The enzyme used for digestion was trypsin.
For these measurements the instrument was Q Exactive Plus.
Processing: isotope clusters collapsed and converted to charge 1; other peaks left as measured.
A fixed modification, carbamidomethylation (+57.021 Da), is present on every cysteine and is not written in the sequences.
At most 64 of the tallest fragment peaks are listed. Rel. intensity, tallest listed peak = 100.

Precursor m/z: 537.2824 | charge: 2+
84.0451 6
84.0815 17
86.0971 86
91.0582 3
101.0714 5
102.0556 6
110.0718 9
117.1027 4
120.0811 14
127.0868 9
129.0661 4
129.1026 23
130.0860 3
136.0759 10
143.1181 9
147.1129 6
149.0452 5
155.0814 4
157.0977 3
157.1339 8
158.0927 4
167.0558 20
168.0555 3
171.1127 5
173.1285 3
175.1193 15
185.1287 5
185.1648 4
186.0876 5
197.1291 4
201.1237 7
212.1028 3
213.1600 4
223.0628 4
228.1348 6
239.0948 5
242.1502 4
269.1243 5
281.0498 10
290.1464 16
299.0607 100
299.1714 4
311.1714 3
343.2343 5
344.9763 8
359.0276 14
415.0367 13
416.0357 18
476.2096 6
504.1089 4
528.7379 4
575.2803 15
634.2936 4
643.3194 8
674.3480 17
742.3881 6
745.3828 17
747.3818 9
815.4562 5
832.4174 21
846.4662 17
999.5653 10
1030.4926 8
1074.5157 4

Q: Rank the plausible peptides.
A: GALSAVVADS[+27.9949]R
How sure: 90%
Alternative assignments: none close

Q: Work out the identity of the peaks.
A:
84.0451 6 ?
84.0815 17 ?
86.0971 86 imm L/I
91.0582 3 ?
101.0714 5 a_2
102.0556 6 ?
110.0718 9 ?
117.1027 4 ?
120.0811 14 ?
127.0868 9 ?
129.0661 4 b_2
129.1026 23 ?
130.0860 3 ?
136.0759 10 ?
143.1181 9 ?
147.1129 6 ?
149.0452 5 ?
155.0814 4 ?
157.0977 3 ?
157.1339 8 ?
158.0927 4 y_1-NH3
167.0558 20 ?
168.0555 3 ?
171.1127 5 ?
173.1285 3 ?
175.1193 15 y_1
185.1287 5 ?
185.1648 4 ?
186.0876 5 ?
197.1291 4 ?
201.1237 7 ?
212.1028 3 ?
213.1600 4 ?
223.0628 4 ?
228.1348 6 ?
239.0948 5 ?
242.1502 4 b_3
269.1243 5 ?
281.0498 10 ?
290.1464 16 y_2
299.0607 100 ?
299.1714 4 ?
311.1714 3 b_4-H2O
343.2343 5 ?
344.9763 8 ?
359.0276 14 ?
415.0367 13 ?
416.0357 18 ?
476.2096 6 y_4
504.1089 4 ?
528.7379 4 ?
575.2803 15 y_5
634.2936 4 ?
643.3194 8 ?
674.3480 17 y_6
742.3881 6 ?
745.3828 17 y_7
747.3818 9 ?
815.4562 5 ?
832.4174 21 y_8
846.4662 17 ?
999.5653 10 ?
1030.4926 8 ?
1074.5157 4 ?

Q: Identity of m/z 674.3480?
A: You are looking at y_6 at m/z 674.3480, which corresponds to the last 6 residues (VVADSR), charge 1+.

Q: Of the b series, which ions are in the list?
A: b2 and b3.